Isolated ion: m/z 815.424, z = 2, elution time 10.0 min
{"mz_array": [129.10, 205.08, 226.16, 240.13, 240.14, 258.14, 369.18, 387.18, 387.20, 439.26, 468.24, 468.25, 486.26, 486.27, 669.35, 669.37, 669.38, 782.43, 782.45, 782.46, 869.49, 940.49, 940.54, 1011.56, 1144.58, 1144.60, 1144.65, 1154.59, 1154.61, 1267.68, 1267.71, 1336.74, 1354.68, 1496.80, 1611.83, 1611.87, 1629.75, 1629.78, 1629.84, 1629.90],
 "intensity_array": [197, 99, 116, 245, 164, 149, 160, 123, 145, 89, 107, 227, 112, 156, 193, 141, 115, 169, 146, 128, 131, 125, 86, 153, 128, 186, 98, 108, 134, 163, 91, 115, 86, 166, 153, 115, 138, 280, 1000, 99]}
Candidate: EKEVPKGGVTEISAAD
Probability correct: 0.90
Next best: none in contention
Formula: C69H116N18O27; Calculated mass: 1628.8257 Da; Share of listed intensity explained: 48%; Bonds covered: 7 of 15; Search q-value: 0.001; Observed mass: 1628.833 Da; Residues the ladder does not order: E1-K2, P5-E11, S13-A14
Ions assigned: 205.08 -> y2; 240.14 -> b2-H2O; 258.14 -> b2; 369.18 -> b3-H2O; 387.18 -> b3; 439.26 -> int PKGGV; 468.25 -> b4-H2O; 486.26 -> b4; 669.35 -> b13-NH3^2; 1144.58 -> y12; 1154.61 -> b11; 1267.68 -> b12; 1336.74 -> b13-H2O; 1354.68 -> y14-H2O; 1496.80 -> b15; 1629.84 -> parent

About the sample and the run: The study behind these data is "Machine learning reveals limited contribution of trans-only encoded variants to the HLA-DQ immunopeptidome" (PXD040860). Derived from Homo sapiens. Sample details: run type: fraction series; strain: IHW09090; material: HLA-homozygous B lymphoblastoid cells; medium: RPMI with 15% fetal bovine serum and sodium pyruvate; extract: HLA-DQ-bound peptides (SPVL3 antibody affinity eluate); fraction: RP-HPLC fraction 17. These peptides were analyzed without prior protease digestion. The measurements were made on TripleTOF 5600.